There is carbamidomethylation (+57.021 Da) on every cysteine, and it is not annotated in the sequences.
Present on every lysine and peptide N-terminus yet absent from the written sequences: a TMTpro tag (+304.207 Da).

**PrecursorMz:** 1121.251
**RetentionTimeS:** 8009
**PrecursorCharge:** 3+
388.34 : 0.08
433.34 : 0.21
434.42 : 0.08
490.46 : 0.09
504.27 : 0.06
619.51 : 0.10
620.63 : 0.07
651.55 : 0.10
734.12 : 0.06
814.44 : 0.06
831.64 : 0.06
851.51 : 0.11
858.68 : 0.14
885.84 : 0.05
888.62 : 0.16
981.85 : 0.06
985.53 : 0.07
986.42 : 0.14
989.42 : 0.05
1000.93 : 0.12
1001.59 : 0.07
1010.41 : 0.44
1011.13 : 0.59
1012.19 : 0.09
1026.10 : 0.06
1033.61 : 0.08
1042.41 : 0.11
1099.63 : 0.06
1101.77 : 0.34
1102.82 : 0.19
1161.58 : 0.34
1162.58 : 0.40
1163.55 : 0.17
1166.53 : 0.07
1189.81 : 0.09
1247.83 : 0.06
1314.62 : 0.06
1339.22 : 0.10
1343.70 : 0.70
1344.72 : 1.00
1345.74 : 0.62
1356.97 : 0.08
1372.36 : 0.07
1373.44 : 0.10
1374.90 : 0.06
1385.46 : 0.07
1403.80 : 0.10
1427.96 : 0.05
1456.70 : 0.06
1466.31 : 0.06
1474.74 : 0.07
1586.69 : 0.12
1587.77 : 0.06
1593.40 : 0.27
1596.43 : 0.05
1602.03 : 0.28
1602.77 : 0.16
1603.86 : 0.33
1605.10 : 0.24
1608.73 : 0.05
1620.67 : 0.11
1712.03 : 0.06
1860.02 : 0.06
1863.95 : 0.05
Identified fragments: {"490.46": "y4", "619.51": "y5 +E", "985.53": "y9", "1042.41": "y10 +G", "1099.63": "y11 +G", "1343.70": "y13 +PF", "433.34": "b1 +Q", "504.27": "b2 +A", "651.55": "b3 +F", "1161.58": "b7", "1586.69": "b12", "1010.41": "b13 2+ +K", "1314.62": "b20 2+", "1372.36": "b21 2+ +D", "851.51": "b5-H2O", "1000.93": "b13-H2O 2+", "1427.96": "b22-H2O 2+", "888.62": "y8 or y14 2+", "434.42": "b1 13C", "1587.77": "b12 13C"}
Shortlist:
1. QAFSMYEPGSALKPFGGPPGDELTTR (confidence 0.99)
Calculated monoisotopic mass: 3360.7310 Da | Backbone bonds with an ion: 12 of 25 | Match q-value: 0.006 | Measured neutral mass: 3360.731 Da | Order taken from the database: S4-E7, P8-L12, P14-F15, P18-G20, L23-R26

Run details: The specimen is from Homo sapiens. Sample conditions: strain: HEK293T; material: cell lysate, soluble fraction after heating; treatment: thermal gradient 42-62 °C (PISA); fraction: 2. Digestion was done with trypsin. Setup: Orbitrap Eclipse, CID. Fragment tolerance: 0.5 m/z.